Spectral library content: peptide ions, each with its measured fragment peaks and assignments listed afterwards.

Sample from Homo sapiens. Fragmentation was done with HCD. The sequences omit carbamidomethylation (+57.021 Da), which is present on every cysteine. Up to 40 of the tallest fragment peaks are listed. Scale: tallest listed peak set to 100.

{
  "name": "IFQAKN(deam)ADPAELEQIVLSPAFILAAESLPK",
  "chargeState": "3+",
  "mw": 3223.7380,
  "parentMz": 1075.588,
  "data": [[233.165,9,"a(2)"],[243.135,9,"internal EL"],[244.165,15,"y(2)"],[258.109,10,"internal EQ"],[298.141,9,"internal PAE"],[371.193,20,"internal LEQ"],[389.218,9,"b(3)"],[460.256,8,"b(4)"],[593.793,21,"b(11)^2"],[650.331,11,"b(12)^2"],[668.326,11,"internal PAELEQ"],[714.856,15,"b(13)^2"],[715.370,15],[774.420,12,"b(7)"],[778.886,28,"b(14)^2"],[781.413,9],[813.448,10],[828.490,13,"y(8)"],[834.399,10],[834.913,9],[835.423,25,"b(15)^2"],[889.442,35,"b(8)"],[992.551,9],[995.561,10],[1057.540,10,"b(10)"],[1082.568,9],[1168.552,10,"b(11)-H2O"],[1169.604,9],[1186.578,23,"b(11)"],[1256.729,100,"y(12)"],[1299.658,17,"b(12)"],[1343.763,61,"y(13)"],[1358.736,25],[1428.711,15,"b(13)"],[1434.800,12],[1456.844,50,"y(14)"],[1555.914,32,"y(15)"],[1557.819,9],[1637.920,9],[1668.990,8,"y(16)"]]
}
Match probability: 98%